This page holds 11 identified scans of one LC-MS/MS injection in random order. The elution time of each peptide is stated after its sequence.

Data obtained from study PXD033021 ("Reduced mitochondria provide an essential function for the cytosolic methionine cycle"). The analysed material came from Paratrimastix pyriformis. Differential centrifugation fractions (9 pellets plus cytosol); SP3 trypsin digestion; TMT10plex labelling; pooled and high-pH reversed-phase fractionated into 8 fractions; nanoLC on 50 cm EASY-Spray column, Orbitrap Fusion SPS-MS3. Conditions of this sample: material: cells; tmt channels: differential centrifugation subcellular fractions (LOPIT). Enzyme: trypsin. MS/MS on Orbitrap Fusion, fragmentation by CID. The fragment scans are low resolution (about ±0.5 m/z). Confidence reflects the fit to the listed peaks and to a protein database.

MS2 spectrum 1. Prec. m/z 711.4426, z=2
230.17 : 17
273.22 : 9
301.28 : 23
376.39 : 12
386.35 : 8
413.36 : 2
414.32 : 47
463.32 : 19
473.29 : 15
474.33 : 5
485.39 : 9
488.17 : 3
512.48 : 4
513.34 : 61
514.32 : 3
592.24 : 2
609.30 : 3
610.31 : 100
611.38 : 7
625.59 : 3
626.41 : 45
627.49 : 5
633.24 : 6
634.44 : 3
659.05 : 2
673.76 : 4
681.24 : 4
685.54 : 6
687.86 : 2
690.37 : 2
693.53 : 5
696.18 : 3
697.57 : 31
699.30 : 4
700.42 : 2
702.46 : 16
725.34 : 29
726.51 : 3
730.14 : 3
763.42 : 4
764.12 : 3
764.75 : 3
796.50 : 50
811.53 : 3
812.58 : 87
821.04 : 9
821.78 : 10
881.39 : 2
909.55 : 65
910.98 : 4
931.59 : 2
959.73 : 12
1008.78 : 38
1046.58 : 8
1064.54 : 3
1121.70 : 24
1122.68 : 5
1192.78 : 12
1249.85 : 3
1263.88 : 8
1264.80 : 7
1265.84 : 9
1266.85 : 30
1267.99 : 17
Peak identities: 376.39 is y1 +K(+229.16), 463.32 is y2 +S, 610.31 is y3 +F, 725.34 is y4 +D, 796.50 is y5 +A, 909.55 is y6 +L, 1008.78 is y7 +V, 1121.70 is y8 +L, 301.28 is b1 +(+229.16)-A, 414.32 is b2 +L, 513.34 is b3 +V, 626.41 is b4 +L, 697.57 is b5 +A, 812.58 is b6 +D, 959.73 is b7 +F, 1046.58 is b8 +S, 273.22 is a1, 386.35 is a2, 485.39 is a3, 931.59 is a7, 702.46 is precursor-H2O^2, 514.32 is b3 M+1, 611.38 is y3 M+1, 627.49 is b4 M+1, 726.51 is y4 M+1, 1122.68 is y8 M+1
First choice: (+229.16)-ALVLADFSK(+229.16), probability 0.99
Recorded at 119.2 min

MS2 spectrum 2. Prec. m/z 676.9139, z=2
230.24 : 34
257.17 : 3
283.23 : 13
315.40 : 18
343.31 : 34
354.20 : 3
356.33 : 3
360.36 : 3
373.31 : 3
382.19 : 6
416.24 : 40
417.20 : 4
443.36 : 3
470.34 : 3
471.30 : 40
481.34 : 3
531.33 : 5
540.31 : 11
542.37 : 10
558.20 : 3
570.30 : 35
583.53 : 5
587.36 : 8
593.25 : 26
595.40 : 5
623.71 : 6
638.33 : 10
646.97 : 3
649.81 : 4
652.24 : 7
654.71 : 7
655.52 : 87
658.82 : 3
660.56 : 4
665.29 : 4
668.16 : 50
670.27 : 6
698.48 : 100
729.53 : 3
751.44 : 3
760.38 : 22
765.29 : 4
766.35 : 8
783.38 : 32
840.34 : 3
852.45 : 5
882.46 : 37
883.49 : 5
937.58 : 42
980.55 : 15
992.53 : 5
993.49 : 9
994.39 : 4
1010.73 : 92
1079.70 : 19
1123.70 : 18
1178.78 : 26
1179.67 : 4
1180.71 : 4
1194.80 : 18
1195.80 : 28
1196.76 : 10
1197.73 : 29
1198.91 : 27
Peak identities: 373.31 is y3 +VVR, 655.52 is y6 +PGQ, 783.38 is y7 +Q, 882.46 is y8 +V, 1010.73 is y9 +Q, 343.31 is b1 +(+229.16)-I, 471.30 is b2 +Q, 570.30 is b3 +V, 698.48 is b4 +Q, 852.45 is b6 +PG, 980.55 is b7 +Q, 1079.70 is b8 +V, 1178.78 is b9 +V, 257.17 is y2-NH3, 356.33 is y3-NH3, 638.33 is y6-NH3, 766.35 is y7-NH3, 993.49 is y9-NH3, 315.40 is a1, 443.36 is a2, 542.37 is a3, 668.16 is precursor-H2O^2, 883.49 is y8 M+1, 994.39 is y9-NH3 M+1, 1179.67 is b9 M+1
First choice: (+229.16)-IQVQPGQVVR, probability 0.99
Recorded at 75.8 min

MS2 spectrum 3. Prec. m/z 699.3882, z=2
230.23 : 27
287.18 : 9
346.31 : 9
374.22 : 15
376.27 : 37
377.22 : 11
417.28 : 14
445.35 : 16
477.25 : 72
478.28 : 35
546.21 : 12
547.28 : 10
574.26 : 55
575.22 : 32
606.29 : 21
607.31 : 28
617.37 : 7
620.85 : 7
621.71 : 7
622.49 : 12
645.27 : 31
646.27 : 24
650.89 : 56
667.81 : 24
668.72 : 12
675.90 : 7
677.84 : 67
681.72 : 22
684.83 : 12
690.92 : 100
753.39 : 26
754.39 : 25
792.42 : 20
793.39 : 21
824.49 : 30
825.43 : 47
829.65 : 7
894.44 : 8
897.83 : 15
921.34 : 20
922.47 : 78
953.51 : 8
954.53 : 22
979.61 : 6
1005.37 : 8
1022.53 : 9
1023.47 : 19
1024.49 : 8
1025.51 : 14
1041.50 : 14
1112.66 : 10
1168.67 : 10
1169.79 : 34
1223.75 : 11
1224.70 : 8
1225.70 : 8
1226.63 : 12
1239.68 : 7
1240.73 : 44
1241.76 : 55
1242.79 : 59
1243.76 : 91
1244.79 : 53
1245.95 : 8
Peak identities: 376.27 is y1 +K(+229.16), 477.25 is y2 +T, 606.29 is y3 +E, 753.39 is y4 +F, 824.49 is y5 +A, 953.51 is y6 +E, 1024.49 is y7 +A, 287.18 is b1 +(+229.16)-G, 374.22 is b2 +S, 445.35 is b3 +A, 574.26 is b4 +E, 645.27 is b5 +A, 792.42 is b6 +F, 921.34 is b7 +E, 1022.53 is b8 +T, 346.31 is a2, 417.28 is a3, 617.37 is a5
First choice: (+229.16)-GSAEAFETK(+229.16), probability 0.99
Recorded at 66.7 min

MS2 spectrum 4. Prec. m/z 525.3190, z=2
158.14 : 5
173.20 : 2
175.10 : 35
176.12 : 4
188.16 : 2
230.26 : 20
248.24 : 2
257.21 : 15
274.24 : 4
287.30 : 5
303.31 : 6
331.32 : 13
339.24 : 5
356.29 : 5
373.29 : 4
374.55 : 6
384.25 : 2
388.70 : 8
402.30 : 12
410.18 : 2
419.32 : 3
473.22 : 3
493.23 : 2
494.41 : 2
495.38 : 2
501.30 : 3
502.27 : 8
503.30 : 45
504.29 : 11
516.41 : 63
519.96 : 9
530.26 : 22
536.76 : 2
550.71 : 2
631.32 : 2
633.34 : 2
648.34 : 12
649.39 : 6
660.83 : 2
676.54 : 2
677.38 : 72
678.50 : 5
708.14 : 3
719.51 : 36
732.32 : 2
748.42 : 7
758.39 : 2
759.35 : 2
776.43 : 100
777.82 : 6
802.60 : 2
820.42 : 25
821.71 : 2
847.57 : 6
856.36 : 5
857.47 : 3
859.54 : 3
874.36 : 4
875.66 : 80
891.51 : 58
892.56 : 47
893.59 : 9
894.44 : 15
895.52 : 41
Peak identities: 175.10 is y1 +R, 274.24 is y2 +V, 373.29 is y3 +V, 648.34 is y5 +QF, 719.51 is y6 +A, 331.32 is b1 +(+229.16)-T, 402.30 is b2 +A, 530.26 is b3 +Q, 677.38 is b4 +F, 776.43 is b5 +V, 875.66 is b6 +V, 158.14 is y1-NH3, 257.21 is y2-NH3, 356.29 is y3-NH3, 758.39 is b5-H2O, 303.31 is a1, 502.27 is a3, 748.42 is a5, 847.57 is a6, 516.41 is precursor-H2O^2, 678.50 is b4 M+1
First choice: (+229.16)-TAQFVVR, probability 0.99
Recorded at 65.2 min

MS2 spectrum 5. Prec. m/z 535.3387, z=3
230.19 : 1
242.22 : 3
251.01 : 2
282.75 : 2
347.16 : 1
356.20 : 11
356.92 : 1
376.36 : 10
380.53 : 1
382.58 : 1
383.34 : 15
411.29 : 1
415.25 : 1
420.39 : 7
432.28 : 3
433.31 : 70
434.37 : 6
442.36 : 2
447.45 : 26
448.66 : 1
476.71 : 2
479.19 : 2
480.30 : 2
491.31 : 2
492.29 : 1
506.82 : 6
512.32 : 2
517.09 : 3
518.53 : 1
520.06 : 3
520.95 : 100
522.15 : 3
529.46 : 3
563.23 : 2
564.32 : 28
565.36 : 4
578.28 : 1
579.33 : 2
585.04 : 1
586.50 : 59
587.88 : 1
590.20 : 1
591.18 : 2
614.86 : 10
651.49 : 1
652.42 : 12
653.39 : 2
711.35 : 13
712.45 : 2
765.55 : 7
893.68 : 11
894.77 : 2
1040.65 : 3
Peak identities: 376.36 is y1 +K(+229.16), 433.31 is y2 +G, 564.32 is y3 +M, 711.35 is y4 +F, 356.20 is y4^2, 420.39 is y5^2 +Q, 476.71 is y6^2 +L, 652.42 is b4, 765.55 is b5 +L, 383.34 is b5^2, 893.68 is b6 +Q, 447.45 is b6^2, 1040.65 is b7 +F, 520.95 is b7^2, 586.50 is b8^2 +M, 614.86 is b9^2 +G, 529.46 is precursor-H2O^3, 434.37 is y2 M+1, 565.36 is y3 M+1, 653.39 is b4 M+1, 712.45 is y4 M+1, 894.77 is b6 M+1
First choice: (+229.16)-VLPILQFMGK(+229.16), probability 0.99
Recorded at 158.1 min

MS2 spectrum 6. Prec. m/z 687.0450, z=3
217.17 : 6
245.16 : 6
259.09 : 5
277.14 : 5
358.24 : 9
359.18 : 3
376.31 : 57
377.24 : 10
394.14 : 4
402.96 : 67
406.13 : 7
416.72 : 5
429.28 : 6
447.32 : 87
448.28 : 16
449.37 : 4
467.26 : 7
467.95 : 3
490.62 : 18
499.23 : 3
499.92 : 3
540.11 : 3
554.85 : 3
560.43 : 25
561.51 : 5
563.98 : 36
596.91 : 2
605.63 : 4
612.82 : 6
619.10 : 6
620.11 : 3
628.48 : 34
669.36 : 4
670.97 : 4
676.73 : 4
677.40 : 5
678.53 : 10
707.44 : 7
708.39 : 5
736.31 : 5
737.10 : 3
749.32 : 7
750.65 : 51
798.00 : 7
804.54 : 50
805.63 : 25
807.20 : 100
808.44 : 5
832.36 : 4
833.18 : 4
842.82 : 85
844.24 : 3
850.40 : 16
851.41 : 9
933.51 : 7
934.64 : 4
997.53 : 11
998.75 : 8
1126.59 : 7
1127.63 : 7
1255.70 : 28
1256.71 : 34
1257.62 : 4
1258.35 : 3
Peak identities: 376.31 is y1 +K(+229.16), 447.32 is y2 +A, 560.43 is y3 +L, 707.44 is y4 +F, 804.54 is y5 +P, 402.96 is y5^2, 933.51 is y6 +E, 467.26 is y6^2, 678.53 is b4, 749.32 is b5 +A, 850.40 is b6 +T, 997.53 is b7 +F, 499.23 is b7^2, 1126.59 is b8 +E, 563.98 is b8^2, 1255.70 is b9 +E, 628.48 is b9^2, 750.65 is b11^2 +PF, 807.20 is b12^2 +L, 842.82 is b13^2 +A, 429.28 is y2-H2O, 832.36 is b6-H2O, 554.85 is b8-H2O^2, 798.00 is b12-H2O^2, 358.24 is a2 or y1-H2O, 490.62 is b7-H2O^2 or b7-NH3^2, 377.24 is y1 M+1, 448.28 is y2 M+1, 561.51 is y3 M+1, 805.63 is y5 M+1, 851.41 is b6 M+1, 934.64 is y6 M+1
First choice: (+229.16)-GVYEATFEEPFLAK(+229.16), probability 0.99
Recorded at 130.1 min

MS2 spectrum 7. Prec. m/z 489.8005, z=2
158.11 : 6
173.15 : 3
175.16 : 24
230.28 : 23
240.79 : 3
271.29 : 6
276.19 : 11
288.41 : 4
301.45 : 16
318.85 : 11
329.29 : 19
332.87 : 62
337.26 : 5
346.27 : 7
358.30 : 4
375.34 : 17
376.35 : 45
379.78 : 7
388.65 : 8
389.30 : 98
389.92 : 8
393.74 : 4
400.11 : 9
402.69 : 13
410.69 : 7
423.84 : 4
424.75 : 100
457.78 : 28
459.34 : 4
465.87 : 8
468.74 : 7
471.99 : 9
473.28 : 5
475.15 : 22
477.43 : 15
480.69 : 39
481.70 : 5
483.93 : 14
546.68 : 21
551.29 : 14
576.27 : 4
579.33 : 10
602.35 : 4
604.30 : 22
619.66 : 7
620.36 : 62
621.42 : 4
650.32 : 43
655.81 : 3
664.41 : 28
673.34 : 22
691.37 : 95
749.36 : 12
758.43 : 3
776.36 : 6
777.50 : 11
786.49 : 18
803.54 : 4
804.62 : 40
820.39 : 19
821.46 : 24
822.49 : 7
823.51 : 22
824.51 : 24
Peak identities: 175.16 is y1 +R, 288.41 is y2 +I, 375.34 is y3 +S, 579.33 is y5 +GF, 650.32 is y6 +A, 329.29 is b1 +(+229.16)-V, 400.11 is b2 +A, 604.30 is b4 +GF, 691.37 is b5 +S, 804.62 is b6 +I, 158.11 is y1-NH3, 271.29 is y2-NH3, 358.30 is y3-NH3, 673.34 is b5-H2O, 786.49 is b6-H2O, 301.45 is a1, 480.69 is precursor-H2O^2
First choice: (+229.16)-VAGFSIR, probability 0.99
Recorded at 82.3 min

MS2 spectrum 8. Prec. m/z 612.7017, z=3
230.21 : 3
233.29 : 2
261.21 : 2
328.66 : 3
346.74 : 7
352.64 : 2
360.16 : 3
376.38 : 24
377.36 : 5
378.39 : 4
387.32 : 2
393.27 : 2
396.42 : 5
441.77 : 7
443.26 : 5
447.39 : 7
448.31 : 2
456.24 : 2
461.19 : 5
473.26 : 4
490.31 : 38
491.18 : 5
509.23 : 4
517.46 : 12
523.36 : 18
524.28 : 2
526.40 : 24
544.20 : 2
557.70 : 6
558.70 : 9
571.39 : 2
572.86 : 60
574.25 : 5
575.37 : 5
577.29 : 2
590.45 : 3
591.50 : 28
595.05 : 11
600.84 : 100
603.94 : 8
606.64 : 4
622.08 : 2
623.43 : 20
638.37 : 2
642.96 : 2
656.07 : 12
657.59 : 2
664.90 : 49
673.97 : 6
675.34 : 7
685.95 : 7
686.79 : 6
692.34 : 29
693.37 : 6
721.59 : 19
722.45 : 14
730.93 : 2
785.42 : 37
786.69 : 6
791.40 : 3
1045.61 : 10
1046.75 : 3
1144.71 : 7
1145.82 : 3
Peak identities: 376.38 is y1 +K(+229.16), 490.31 is y2 +N, 591.50 is y3 +T, 692.34 is y4 +T, 346.74 is y4^2, 791.40 is y5 +V, 396.42 is y5^2, 526.40 is y7^2 +PY, 456.24 is b2 +(+229.16)-LI, 785.42 is b5 +SLE, 441.77 is b6^2 +P, 1045.61 is b7 +Y, 523.36 is b7^2, 1144.71 is b8 +V, 572.86 is b8^2, 623.43 is b9^2 +T, 673.97 is b10^2 +T, 473.26 is y2-NH3, 675.34 is y4-NH3, 517.46 is y7-H2O^2, 664.90 is b10-H2O^2, 377.36 is y1 M+1, 491.18 is y2 M+1, 693.37 is y4 M+1, 1046.75 is b7 M+1, 1145.82 is b8 M+1
First choice: (+229.16)-LISLEPYVTTNK(+229.16), probability 0.99
Recorded at 124.2 min

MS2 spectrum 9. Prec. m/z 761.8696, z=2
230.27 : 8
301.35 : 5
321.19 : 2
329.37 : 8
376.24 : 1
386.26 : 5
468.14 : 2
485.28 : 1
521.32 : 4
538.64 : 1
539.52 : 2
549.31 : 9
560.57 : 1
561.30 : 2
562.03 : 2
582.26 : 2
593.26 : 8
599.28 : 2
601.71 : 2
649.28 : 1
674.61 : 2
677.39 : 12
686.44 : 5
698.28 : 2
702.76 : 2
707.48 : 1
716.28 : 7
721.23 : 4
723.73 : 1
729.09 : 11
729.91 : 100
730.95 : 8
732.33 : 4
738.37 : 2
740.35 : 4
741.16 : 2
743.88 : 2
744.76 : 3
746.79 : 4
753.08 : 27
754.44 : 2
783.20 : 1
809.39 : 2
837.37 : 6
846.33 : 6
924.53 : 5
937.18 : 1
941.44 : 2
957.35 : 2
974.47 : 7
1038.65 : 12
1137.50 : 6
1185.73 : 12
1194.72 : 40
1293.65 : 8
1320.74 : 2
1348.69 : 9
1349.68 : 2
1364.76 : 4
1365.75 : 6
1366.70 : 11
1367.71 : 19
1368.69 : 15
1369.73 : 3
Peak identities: 485.28 is y3 +FYR, 599.28 is y4 +N, 686.44 is y5 +S, 846.33 is y6 +C(+57.02), 974.47 is y7 +Q, 1137.50 is y8 +Y, 1194.72 is y9 +G, 329.37 is b1 +(+229.16)-V, 386.26 is b2 +G, 549.31 is b3 +Y, 677.39 is b4 +Q, 837.37 is b5 +C(+57.02), 924.53 is b6 +S, 1038.65 is b7 +N, 1185.73 is b8 +F, 1348.69 is b9 +Y, 321.19 is y2-NH3, 301.35 is a1, 521.32 is a3, 809.39 is a5, 753.08 is precursor-H2O^2, 1349.68 is b9 M+1
First choice: (+229.16)-VGYQC(+57.02)SNFYR, probability 0.99
Recorded at 73.6 min

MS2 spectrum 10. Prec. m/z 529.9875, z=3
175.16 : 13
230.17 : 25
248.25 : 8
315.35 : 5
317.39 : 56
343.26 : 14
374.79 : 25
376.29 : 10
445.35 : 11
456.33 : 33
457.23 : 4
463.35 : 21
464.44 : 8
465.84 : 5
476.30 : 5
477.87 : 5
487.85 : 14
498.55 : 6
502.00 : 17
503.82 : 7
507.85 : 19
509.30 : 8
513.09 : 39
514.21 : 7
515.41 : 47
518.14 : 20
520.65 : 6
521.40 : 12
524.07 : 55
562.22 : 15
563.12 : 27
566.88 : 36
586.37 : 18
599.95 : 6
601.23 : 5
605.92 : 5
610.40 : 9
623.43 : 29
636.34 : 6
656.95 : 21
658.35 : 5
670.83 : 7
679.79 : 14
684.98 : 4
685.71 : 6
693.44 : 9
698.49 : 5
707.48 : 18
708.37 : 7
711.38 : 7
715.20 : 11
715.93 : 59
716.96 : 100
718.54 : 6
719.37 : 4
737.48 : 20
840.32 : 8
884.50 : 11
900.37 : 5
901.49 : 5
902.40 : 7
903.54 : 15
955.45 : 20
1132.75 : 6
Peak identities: 175.16 is y1 +R, 317.39 is y3^2 +K(+229.16)T, 374.79 is y4^2 +D, 518.14 is y7^2 +GTE, 1132.75 is y8 +P, 566.88 is y8^2, 623.43 is y9^2 +L, 343.26 is b1 +(+229.16)-I, 456.33 is b2 +L, 610.40 is b4 +PG, 711.38 is b5 +T, 840.32 is b6 +E, 955.45 is b7 +D, 656.95 is b8^2 +K(+229.16), 707.48 is b9^2 +T, 509.30 is y7-H2O^2, 693.44 is b5-H2O, 698.49 is b9-H2O^2, 315.35 is a1, 524.07 is precursor-H2O^3, 457.23 is b2 M+1
First choice: (+229.16)-ILPGTEDK(+229.16)TR, probability 0.99
Recorded at 68.4 min

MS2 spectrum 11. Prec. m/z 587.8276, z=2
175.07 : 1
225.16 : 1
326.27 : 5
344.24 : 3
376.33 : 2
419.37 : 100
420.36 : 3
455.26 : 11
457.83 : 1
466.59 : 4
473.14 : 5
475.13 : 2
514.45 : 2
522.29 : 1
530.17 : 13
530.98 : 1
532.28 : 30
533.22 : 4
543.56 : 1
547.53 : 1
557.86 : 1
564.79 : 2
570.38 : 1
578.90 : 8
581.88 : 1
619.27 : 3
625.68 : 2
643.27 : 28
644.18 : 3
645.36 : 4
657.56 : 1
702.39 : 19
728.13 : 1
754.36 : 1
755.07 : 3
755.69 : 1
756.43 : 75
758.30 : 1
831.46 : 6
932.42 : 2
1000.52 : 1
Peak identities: 175.07 is y1 +R, 419.37 is y3 +PF, 532.28 is y4 +I, 645.36 is y5 +L, 702.39 is y6 +G, 831.46 is y7 +E, 932.42 is y8 +T, 466.59 is y8^2, 344.24 is b3 +(+42.01)-SIT, 473.14 is b4 +E, 530.17 is b5 +G, 643.27 is b6 +L, 756.43 is b7 +I, 1000.52 is b9 +PF, 326.27 is b3-H2O, 455.26 is b4-H2O, 578.90 is precursor-H2O^2, 420.36 is y3 M+1, 530.98 is b5 M+1, 533.22 is y4 M+1, 644.18 is b6 M+1
First choice: (+42.01)-SITEGLIPFR, probability 0.99
Recorded at 149.2 min